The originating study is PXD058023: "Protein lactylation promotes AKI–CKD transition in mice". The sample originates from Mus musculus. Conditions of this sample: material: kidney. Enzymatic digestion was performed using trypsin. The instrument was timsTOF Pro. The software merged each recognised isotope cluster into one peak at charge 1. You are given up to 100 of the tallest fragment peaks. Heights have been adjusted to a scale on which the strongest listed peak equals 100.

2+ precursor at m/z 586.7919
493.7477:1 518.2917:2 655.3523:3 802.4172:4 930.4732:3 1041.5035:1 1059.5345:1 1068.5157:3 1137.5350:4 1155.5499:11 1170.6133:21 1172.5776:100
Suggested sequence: NQQFHK(+86.04)ER
Posterior probability: 35%
Lower-ranked matches: none in contention
Precursor neutral mass: 1171.569 Da
Assigned peaks: 518.2917: y3, 655.3523: y4, 802.4172: y5, 930.4732: y6, 1041.5035: y7-NH3, 1172.5776: p